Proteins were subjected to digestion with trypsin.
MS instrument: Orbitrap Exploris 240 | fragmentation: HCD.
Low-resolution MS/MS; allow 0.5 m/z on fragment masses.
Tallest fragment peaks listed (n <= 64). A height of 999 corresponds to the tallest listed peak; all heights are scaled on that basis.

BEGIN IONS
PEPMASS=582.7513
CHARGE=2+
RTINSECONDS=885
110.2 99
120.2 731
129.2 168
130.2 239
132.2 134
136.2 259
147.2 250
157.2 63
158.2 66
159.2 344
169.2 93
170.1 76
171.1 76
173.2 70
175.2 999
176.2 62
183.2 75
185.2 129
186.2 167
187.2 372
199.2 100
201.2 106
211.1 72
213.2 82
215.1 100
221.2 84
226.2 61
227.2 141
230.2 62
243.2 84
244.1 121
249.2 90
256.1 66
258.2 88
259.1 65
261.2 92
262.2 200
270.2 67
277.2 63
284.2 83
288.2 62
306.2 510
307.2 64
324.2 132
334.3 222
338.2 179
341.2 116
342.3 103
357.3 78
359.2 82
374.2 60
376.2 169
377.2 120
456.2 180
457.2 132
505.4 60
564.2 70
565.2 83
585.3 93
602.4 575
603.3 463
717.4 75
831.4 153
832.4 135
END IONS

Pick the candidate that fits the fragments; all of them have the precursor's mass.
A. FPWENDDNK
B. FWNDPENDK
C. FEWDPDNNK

Choice B (FWNDPENDK).

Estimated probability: 0.99
Identified fragments: y5 602.4; a2 306.2; imm W 159.2; y1 147.2; y1-NH3 130.2; b2 334.3; y2 262.2; y3 376.2; y1-H2O 129.2; y7 831.4; y2-H2O or y4-H2O^2+ 244.1; y5-NH3 585.3; y3-NH3 or y6^2+ 359.2; y6 717.4; y4 505.4